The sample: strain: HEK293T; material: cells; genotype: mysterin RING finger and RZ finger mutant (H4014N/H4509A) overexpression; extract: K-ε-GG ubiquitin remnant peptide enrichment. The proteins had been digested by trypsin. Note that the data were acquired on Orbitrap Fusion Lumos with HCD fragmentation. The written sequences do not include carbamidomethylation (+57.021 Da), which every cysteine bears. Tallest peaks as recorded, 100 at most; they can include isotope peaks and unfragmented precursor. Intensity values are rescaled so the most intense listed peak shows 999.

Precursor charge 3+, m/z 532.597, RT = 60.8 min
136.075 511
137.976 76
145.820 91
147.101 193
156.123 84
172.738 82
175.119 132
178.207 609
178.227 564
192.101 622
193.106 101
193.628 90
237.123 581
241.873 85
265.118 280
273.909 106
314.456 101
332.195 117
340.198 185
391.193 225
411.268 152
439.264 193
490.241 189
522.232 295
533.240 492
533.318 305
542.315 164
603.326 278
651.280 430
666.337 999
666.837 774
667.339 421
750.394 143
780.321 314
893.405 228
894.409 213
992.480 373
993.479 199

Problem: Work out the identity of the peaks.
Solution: 175.119 (y1) | 391.193 (y3) | 522.232 (y4) | 651.280 (y5) | 780.321 (y6) | 893.405 (y7) | 992.480 (y8) | 666.337 (y10(2+)) | 265.118 (b2) | 237.123 (a2) | 340.198 (int. PK(gg)) | 439.264 (int. PK(gg)V) | 136.075 (immonium Y) | 666.837 (y10(2+)+i) | 667.339 (y10(2+)+2i) | 894.409 (y7+i) | 993.479 (y8+i)

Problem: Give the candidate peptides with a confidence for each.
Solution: YTPK(gg)VLEEMESR [0.99]

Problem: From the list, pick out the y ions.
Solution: y1, y3, y4, y5, y6, y7, y8 and y10.

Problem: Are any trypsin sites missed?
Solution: Zero.

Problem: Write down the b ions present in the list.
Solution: b2.

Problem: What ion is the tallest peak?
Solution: At m/z 666.337: y10(2+), corresponding to the last 10 residues (PKVLEEMESR), charge 2+.